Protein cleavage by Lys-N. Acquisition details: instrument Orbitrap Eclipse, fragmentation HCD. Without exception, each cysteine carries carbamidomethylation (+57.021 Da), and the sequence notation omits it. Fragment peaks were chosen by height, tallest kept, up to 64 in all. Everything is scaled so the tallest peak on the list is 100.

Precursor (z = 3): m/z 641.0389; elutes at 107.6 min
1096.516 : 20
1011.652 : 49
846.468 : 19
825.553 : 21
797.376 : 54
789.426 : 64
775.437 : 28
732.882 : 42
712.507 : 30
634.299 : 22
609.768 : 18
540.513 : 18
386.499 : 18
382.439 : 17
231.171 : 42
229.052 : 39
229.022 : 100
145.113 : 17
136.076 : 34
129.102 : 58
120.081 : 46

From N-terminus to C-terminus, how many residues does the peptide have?
Residue count: 17.

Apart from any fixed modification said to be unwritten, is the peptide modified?
No, nothing to report.

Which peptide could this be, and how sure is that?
{"KMVSGMYLGELVRLILV": "very high, 99%"}

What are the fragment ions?
136.076 is imm(Y); 231.171 is y2; 634.299 is b6; 712.507 is y6; 732.882 is b13^2; 789.426 is b14^2; 797.376 is b7; 1011.652 is y9; 1096.516 is b10

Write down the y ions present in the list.
y2, y6 and y9.

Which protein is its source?
Hexokinase-1 (HK1, P19367), residues 295 to 311.

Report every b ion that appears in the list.
b6, b7, b10, b13 and b14.

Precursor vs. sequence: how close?
The m/z should be 641.0386 in theory, so the error is +0.4 ppm.